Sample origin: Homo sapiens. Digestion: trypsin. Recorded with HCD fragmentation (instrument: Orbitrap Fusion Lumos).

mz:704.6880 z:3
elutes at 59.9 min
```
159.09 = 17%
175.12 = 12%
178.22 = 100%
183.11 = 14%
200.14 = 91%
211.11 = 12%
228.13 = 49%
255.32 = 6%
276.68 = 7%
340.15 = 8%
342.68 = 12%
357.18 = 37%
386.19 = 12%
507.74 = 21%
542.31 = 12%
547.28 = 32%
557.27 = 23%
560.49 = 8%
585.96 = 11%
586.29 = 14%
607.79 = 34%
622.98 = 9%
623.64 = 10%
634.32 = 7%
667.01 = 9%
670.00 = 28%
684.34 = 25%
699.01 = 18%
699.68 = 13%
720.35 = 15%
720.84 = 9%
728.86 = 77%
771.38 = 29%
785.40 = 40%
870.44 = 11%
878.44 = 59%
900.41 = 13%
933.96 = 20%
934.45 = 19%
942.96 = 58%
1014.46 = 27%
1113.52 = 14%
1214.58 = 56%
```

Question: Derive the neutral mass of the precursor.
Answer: That works out to 2111.042 Da: (m/z − 1.00728) × 3.

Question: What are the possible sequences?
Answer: NLEWLK[+114.0429]TVNESHGSVER [0.99]

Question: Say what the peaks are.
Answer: 159.09 -> imm. W, 175.12 -> y1, 200.14 -> a2, 211.11 -> b2-NH3, 228.13 -> b2, 340.15 -> b3-NH3, 342.68 -> y6++, 357.18 -> b3, 386.19 -> y7++, 507.74 -> y9++, 542.31 -> int. WLK[+114.0429], 547.28 -> y5, 557.27 -> y10++, 585.96 -> y14+++, 586.29 -> y14+++ isotope, 607.79 -> y11++, 684.34 -> y6, 699.01 -> parent-NH3+++, 720.35 -> y12-NH3++, 728.86 -> y12++, 771.38 -> y7, 785.40 -> y13++, 878.44 -> y14++, 900.41 -> y8, 933.96 -> y15-H2O++, 934.45 -> y15-NH3++, 942.96 -> y15++, 1014.46 -> y9, 1113.52 -> y10, 1214.58 -> y11